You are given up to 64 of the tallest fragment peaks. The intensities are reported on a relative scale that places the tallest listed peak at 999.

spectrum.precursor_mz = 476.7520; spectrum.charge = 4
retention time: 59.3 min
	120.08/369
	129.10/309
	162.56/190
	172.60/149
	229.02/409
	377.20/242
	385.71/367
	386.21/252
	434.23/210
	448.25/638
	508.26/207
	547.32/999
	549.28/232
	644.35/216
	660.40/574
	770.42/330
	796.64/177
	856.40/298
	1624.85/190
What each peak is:
- 448.25: y(4)
- 547.32: y(5)
- 660.40: y(6)
- 770.42: b(6)
- 385.71: b(6)(2+)
- 434.23: b(7)(2+)
- 377.20: b(6)-17(2+)
- 549.28: b(9)-18(2+)
Interpretation: KERLDQPM[Oxidation]TEIVSRVS
Posterior probability: 90%
Close rivals: none
Modifications: oxidation on M8 | Chemical formula: C79H138N24O28S | Theoretical neutral mass: 1902.9833 Da | Precursor error: -2.3 ppm | Share of listed intensity explained: 57% | Bond coverage: 5 of 15 | Species: Homo sapiens

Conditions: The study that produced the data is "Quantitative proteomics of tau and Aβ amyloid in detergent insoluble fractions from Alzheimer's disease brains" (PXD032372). The sample was taken from Homo sapiens. Sample conditions: material: frontal cortex; clinical group: Alzheimer's disease. Peptides were generated by digestion with Lys-N. How were the spectra acquired? On Orbitrap Eclipse, using HCD.